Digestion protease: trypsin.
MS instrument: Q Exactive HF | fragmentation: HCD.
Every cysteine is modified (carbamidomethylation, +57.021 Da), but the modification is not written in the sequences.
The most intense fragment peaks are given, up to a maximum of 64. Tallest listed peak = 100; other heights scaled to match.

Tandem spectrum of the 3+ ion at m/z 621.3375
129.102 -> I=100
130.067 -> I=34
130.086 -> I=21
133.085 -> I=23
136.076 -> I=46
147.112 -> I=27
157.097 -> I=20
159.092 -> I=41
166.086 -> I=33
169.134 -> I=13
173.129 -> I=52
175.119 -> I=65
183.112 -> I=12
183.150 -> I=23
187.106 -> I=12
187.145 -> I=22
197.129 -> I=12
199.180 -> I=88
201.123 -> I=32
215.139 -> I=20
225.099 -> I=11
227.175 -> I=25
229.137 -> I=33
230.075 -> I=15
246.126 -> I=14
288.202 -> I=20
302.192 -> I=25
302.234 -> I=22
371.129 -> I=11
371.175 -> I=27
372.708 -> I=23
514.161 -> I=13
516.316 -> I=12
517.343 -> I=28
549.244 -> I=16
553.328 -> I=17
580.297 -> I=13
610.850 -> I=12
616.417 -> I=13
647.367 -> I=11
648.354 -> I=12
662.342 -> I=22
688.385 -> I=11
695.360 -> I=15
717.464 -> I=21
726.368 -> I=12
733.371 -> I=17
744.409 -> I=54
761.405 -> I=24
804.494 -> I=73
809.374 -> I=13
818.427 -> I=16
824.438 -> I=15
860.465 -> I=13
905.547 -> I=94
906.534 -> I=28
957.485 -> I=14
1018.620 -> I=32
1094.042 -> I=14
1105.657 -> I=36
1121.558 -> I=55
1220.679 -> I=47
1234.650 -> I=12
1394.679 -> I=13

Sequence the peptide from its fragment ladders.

Precursor record: m/z 621.3375 | charge 3+ | neutral mass 1860.991 Da.

From the C-terminus, the y series, with water plus one proton (19.018) as its origin:
y1 175.119: +156.101 = R
y2 288.202: +113.083 = L/I
y4 517.343: +229.141 = a gap, perhaps K + T
y5 616.417: +99.074 = V
y6 717.464: +101.047 = T
y7 804.494: +87.030 = S
y8 905.547: +101.053 = T
y9 1018.620: +113.073 = L/I
y10 1105.657: +87.037 = S
y11 1220.679: +115.022 = D
Delta mass, final y ion to intact peptide (MH+): 641.32 = a gap, left open

The b series is read from the N-terminus and starts from a proton (1.007):
b2 227.175: +226.168 = perhaps L/I + L/I
b ion 957.485: +730.310 = a gap, left open

Joining the ladders at b 227.175 and y 1220.679: 415.15 = a gap, left open

That gives {226.168}{415.15}DSLTSTV{229.141}LR; these steps do not settle the rest. L is written for L/I.

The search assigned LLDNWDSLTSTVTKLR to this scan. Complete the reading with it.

226.168 = LL (calculated 226.168)
415.15 = DNW (calculated 415.149)
229.141 = TK (calculated 229.143)
Calculated mass 1860.995 Da; observed 1860.991 Da.

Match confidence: almost certain, 99%
Assigned peaks:
y8+: 905.547
a2+: 199.180
y7+: 804.494
y1+: 175.119
y11+: 1220.679
Imm-W: 159.092
y10+: 1105.657
y9+: 1018.620
y4+: 517.343
b2+: 227.175
y6+: 717.464
y2+: 288.202
y10++: 553.328
y14++: 818.427
y12-NH3++: 695.360
b8+: 957.485
y5+: 616.417
y11++: 610.850